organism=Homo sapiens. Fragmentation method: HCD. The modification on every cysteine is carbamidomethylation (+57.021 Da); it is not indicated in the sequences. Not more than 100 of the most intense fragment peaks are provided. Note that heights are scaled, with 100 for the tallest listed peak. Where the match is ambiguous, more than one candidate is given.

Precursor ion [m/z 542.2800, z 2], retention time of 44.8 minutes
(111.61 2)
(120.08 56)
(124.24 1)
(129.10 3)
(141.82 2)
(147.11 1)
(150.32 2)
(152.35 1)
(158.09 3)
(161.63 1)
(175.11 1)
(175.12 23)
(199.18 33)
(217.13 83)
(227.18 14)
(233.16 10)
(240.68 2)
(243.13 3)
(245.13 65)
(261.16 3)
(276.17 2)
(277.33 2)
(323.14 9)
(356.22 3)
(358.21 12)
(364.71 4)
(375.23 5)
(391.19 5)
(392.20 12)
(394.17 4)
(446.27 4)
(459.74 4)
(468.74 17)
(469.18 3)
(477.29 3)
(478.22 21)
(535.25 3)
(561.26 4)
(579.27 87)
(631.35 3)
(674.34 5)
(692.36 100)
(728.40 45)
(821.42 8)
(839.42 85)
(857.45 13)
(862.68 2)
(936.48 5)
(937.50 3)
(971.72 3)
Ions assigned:
692.36 → y6
579.27 → y5
839.42 → y7
217.13 → a2
245.13 → b2
120.08 → immonium F
175.12 → y1
478.22 → y4
468.74 → y8(2+)
358.21 → internal-PFL
392.20 → b3
233.16 → internal-FL-CO
821.42 → y7-H2O
391.19 → y3
936.48 → y8
674.34 → y6-H2O
459.74 → y8-H2O(2+)
561.26 → y5-H2O
158.09 → y1-NH3
261.16 → internal-FL
Top candidate: FPFLTSSER - 90%
Modified residues: none | Formula: C50H74N12O15 | Source protein: 4-hydroxy-2-oxoglutarate aldolase, mitochondrial (HOGA1, Q86XE5) | Location: 81-89